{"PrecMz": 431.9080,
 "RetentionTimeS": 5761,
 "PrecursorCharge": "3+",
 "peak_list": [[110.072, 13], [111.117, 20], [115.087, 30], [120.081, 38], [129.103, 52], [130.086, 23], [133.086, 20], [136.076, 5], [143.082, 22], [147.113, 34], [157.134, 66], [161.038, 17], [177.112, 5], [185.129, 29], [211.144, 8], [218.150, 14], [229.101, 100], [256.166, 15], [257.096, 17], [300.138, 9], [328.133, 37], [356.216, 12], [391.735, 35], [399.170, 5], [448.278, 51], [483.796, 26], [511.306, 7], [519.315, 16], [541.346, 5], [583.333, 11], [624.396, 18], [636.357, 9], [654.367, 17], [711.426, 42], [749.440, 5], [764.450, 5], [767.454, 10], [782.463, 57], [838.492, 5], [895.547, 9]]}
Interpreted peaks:
ion	m/z
y1	147.113
y2	218.150
y4	511.306
y5	624.396
y6	711.426
y6^2+	356.216
y7	782.463
y7^2+	391.735
y8	895.547
y8^2+	448.278
y9^2+	483.796
y10^2+	519.315
b2	257.096
b3	328.133
b4	399.170
y1-H2O	129.103
y1-NH3	130.086
y7-H2O	764.450
a2	229.101
a3	300.138
int AA-CO	115.087
int AA	143.082
int LA-CO	157.134
int LA	185.129
int LAA	256.166
imm. H	110.072
Putative IDs:
* C(pyrocam)LAALASLRHAK, probability 0.75
Measured neutral mass: 1292.702 Da

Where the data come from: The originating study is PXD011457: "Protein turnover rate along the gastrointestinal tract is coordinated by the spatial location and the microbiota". The biological source of the sample is Mus musculus. Sample conditions: fraction: SAX fraction pH 11. The digest was prepared with trypsin. Fragmentation by HCD.